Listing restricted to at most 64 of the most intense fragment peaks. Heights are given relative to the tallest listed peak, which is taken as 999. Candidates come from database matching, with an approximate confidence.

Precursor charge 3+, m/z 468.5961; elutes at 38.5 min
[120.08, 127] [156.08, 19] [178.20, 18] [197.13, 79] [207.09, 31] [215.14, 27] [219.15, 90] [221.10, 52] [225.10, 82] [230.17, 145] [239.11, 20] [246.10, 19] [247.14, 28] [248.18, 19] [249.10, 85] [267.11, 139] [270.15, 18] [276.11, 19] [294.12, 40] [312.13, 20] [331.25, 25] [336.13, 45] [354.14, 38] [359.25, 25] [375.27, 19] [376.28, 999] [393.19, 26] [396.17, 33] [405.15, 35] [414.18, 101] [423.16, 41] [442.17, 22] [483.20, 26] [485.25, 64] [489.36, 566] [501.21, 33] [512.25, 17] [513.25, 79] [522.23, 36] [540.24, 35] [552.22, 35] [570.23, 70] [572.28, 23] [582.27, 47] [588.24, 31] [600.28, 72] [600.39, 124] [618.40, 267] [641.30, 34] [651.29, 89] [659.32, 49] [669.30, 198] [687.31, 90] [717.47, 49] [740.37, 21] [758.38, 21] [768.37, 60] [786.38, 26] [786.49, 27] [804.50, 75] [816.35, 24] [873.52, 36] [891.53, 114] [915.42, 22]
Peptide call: VFEHSSVELK[+229.1629] - near certain
Chemical formula: C61[13C]4H103N14[15N]O19
Mass error: +0.4 ppm
Explained intensity: 83%
Cleavages seen: 7 of 9
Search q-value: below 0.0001
Taxon: Mus musculus
Observed mass: 1402.766 Da
Order not fixed by the main ion series: V1-F2, E3-H4
Fragment matches:
[120.08, 127](imm F) [156.08, 19](?) [178.20, 18](?) [197.13, 79](?) [207.09, 31](internal HS-H2O) [215.14, 27](?) [219.15, 90](a2) [221.10, 52](?) [225.10, 82](internal HS) [230.17, 145](tag ion) [239.11, 20](internal EH-CO) [246.10, 19](?) [247.14, 28](b2) [248.18, 19](?) [249.10, 85](internal EH-H2O) [267.11, 139](internal EH) [270.15, 18](?) [276.11, 19](?) [294.12, 40](internal HSS-H2O) [312.13, 20](internal HSS) [331.25, 25](?) [336.13, 45](internal EHS-H2O) [354.14, 38](internal EHS) [359.25, 25](y1-NH3) [375.27, 19](?) [376.28, 999](y1) [393.19, 26](?) [396.17, 33](internal FEH-H2O) [405.15, 35](?) [414.18, 101](internal FEH) [423.16, 41](?) [442.17, 22](?) [483.20, 26](?) [485.25, 64](a4) [489.36, 566](y2) [501.21, 33](internal FEHS) [512.25, 17](?) [513.25, 79](b4) [522.23, 36](?) [540.24, 35](?) [552.22, 35](?) [570.23, 70](?) [572.28, 23](a5) [582.27, 47](b5-H2O) [588.24, 31](?) [600.28, 72](b5) [600.39, 124](y3-H2O) [618.40, 267](y3) [641.30, 34](?) [651.29, 89](?) [659.32, 49](a6) [669.30, 198](b6-H2O) [687.31, 90](b6) [717.47, 49](y4) [740.37, 21](?) [758.38, 21](a7) [768.37, 60](b7-H2O) [786.38, 26](b7) [786.49, 27](y5-H2O) [804.50, 75](y5) [816.35, 24](?) [873.52, 36](y6-H2O) [891.53, 114](y6) [915.42, 22](b8)

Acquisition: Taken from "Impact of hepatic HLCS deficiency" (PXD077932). The sample derives from Mus musculus. Conditions of this sample: run type: fraction series; material: liver; genotype: Hlcs floxed; time: 24 h fasted; tmt mix: eGFP-injected control and iCre-injected Hlcs liver knockout; fraction: 17. The digest was prepared with trypsin. Which instrument and fragmentation? Orbitrap Fusion Lumos and HCD.